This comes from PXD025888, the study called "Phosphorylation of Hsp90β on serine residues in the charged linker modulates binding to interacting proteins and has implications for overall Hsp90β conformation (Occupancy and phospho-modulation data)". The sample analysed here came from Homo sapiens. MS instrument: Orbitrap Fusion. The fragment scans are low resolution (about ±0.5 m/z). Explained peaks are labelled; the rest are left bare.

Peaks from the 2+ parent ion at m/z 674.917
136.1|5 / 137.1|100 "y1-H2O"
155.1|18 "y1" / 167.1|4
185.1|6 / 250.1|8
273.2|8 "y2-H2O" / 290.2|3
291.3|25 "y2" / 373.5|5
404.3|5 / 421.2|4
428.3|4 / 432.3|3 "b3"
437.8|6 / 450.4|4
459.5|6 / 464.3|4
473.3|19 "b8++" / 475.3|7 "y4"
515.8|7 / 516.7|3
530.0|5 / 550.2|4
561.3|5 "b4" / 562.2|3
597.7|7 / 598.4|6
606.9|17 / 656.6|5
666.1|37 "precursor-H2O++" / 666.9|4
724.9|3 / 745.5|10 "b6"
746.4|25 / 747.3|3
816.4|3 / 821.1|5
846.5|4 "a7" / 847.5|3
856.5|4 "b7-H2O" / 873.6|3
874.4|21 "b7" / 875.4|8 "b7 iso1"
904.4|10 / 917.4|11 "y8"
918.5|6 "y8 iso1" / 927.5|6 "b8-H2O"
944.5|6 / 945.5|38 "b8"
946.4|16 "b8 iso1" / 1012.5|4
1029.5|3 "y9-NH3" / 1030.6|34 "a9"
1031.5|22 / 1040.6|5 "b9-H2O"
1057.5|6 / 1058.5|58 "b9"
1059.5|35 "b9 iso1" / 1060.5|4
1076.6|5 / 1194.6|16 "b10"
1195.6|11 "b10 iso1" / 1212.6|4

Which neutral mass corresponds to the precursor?
The neutral mass is 1347.819 Da, from (m/z − 1.00728) × 2.

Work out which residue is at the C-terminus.
K, that is, lysine.

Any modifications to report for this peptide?
Yes, as follows: a heavy SILAC label on R1, a heavy SILAC label on K2, a heavy SILAC label on K10 and a heavy SILAC label on K11.

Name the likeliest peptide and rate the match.
R[+10.0083]K[+8.0142]EELAEALK[+8.0142]K[+8.0142] (0.99)

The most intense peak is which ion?
The annotation at m/z 137.1 is y1-H2O, which stands for the last residue (K), charge 1+ after loss of water.

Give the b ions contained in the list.
b3, b4, b6, b7, b8, b9 and b10.

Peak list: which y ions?
y1, y2, y4 and y8.